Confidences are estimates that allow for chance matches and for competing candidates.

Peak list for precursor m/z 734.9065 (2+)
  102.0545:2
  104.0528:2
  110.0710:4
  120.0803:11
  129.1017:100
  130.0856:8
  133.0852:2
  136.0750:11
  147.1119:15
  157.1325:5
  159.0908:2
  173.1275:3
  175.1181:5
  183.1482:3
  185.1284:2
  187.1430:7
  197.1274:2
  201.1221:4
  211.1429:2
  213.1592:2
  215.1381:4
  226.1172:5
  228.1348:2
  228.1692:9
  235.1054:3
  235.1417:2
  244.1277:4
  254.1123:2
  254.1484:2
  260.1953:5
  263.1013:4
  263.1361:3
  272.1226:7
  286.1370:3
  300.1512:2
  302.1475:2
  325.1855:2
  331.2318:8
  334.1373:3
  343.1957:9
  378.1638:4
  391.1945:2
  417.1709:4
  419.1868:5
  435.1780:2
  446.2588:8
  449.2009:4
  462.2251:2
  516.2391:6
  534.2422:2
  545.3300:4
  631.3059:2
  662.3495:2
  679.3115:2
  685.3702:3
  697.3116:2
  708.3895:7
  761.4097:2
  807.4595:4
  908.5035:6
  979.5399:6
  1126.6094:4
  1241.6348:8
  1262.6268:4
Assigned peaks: y1 +K (147.1119) | y2 +I (260.1953) | y3 +A (331.2318) | y4 +D (446.2588) | y5 +V (545.3300) | y6 +Y (708.3895) | y7 +V (807.4595) | y8 +T (908.5035) | y9 +A (979.5399) | y10 +F (1126.6094) | y11 +D (1241.6348) | y12++ +K (685.3702) | b2 +VK (228.1692) | b3 +D (343.1957) | b6 +FAT (662.3495) | b7 +V (761.4097) | y1-H2O (129.1017) | y1-NH3 (130.0856) | b2-NH3 (211.1429) | b3-H2O (325.1855) | int VDA (286.1370) | int DAI (300.1512) | int DFA (334.1373) | int YVD (378.1638) | int KDF (391.1945) | int YVDA (449.2009) | immonium F (120.0803) | immonium Y (136.0750)
Assignment: VKDFATVYVDAIK
Certainty: 99%
Precursor error: +0.8 ppm
Matched intensity: 69%
Bond coverage: 12 of 12
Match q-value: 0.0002
Neutral mass: 1467.798 Da
Residues whose order the peaks leave open: none

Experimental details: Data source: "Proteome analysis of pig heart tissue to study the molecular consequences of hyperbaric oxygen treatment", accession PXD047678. organism=Sus scrofa domesticus. Sample conditions: material: heart tissue (left ventricle); treatment: control (normobaric ventilation); extract: Triton X-100 insoluble pellet (myofilaments). Proteins were digested with trypsin. Fragmentation was carried out by HCD, with Q Exactive as the instrument.